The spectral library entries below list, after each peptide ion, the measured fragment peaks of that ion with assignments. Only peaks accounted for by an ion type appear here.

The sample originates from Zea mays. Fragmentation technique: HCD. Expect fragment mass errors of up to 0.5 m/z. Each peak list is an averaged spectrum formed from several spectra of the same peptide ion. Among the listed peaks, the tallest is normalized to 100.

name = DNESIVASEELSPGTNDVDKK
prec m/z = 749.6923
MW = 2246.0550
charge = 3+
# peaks
(129.1, 12) y1-H2O
(130.1, 14) y1-NH3
(147.1, 12) y1
(213.0, 21) b2-NH3
(230.1, 38) b2
(275.2, 17) y2
(359.2, 22) b3
(390.2, 10) y3
(428.2, 21) b4-H2O
(446.2, 12) b4
(487.3, 16) y9++
(489.3, 11) y4
(759.9, 14) y14++
(795.6, 33) y15++
(845.2, 44) y16++
(876.4, 20) y8
(901.7, 20) y17++
(945.0, 15) y18++
(973.5, 100) y9
(974.5, 36) y9 isotope
(1009.6, 10) y19++
(1060.5, 49) y10
(1061.6, 22) y10 isotope
(1173.6, 15) y11
//
Estimated confidence: secure, 99%

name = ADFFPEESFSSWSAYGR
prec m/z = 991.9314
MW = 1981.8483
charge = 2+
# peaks
(175.1, 7) y1
(232.2, 7) y2
(316.3, 3) b3-H2O
(334.2, 32) b3
(395.3, 8) y3
(553.4, 14) y5
(554.3, 3) y5 isotope
(739.5, 11) y6
(913.5, 28) y8
(914.5, 8) y8 isotope
(1060.6, 23) y9
(1147.6, 34) y10
(1276.6, 27) y11
(1277.6, 11) y11 isotope
(1387.8, 3) y12-H2O
(1405.7, 15) y12
(1406.7, 7) y12 isotope
(1485.7, 5) y13-NH3
(1502.8, 100) y13
(1503.7, 49) y13 isotope
//
Estimated confidence: secure, 99%